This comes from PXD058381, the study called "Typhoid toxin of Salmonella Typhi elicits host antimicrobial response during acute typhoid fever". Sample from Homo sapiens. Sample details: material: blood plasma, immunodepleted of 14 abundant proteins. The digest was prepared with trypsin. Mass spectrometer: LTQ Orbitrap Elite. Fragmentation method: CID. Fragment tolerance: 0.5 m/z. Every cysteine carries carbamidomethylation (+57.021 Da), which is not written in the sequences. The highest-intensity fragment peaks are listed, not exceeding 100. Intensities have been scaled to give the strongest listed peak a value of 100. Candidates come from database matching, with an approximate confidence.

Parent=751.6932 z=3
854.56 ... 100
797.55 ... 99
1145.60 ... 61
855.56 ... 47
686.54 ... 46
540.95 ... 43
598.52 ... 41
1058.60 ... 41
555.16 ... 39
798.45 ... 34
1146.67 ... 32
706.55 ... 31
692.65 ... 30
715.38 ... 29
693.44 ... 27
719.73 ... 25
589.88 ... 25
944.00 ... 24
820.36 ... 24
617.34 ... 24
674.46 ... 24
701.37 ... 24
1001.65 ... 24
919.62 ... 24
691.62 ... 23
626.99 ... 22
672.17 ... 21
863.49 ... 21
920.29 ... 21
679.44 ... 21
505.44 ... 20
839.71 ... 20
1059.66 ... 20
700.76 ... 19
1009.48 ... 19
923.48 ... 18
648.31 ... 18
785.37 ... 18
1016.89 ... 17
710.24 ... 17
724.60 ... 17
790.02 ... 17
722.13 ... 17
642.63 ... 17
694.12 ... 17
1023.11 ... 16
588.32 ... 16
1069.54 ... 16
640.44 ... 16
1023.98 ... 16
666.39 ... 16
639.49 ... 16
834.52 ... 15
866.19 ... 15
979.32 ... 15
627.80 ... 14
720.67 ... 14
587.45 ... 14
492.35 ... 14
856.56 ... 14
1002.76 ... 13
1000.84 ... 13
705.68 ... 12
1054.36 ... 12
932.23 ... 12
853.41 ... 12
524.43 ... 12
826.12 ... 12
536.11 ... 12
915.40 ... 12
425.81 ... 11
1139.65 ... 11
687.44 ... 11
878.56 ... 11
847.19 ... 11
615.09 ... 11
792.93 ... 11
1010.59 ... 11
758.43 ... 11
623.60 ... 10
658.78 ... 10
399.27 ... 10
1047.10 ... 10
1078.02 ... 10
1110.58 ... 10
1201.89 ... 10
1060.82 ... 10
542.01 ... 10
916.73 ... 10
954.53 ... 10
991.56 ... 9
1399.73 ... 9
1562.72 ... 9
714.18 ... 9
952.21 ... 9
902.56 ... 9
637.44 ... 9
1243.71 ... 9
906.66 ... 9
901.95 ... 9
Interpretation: (fo)-KPDVSHGEMVSGFGPIYNYK
Match confidence: low
Not ruled out: K(fo)PDVSHGEMVSGFGPIYNYK - very low; KPDVS(fo)HGEMVSGFGPIYNYK - very low
Too few site-determining ions to place the modification firmly.
Assignments (best match): 505.44 = b9++ | 555.16 = b10++ | 587.45 = y4 | 598.52 = b11++ | 626.99 = b12++ | 674.46 = b6-H2O | 797.55 = y6 | 798.45 = y6 iso1 | 854.56 = y7 | 855.56 = y7 iso1 | 878.56 = b8 | 991.56 = b9-H2O or y18-H2O++ | 1000.84 = y18++ | 1001.65 = y8 | 1002.76 = y8 iso1 | 1009.48 = b9 | 1010.59 = b9 iso1 | 1054.36 = b19++ | 1058.60 = y9 | 1059.66 = y9 iso1 | 1145.60 = y10 | 1146.67 = y10 iso1 | 1399.73 = b13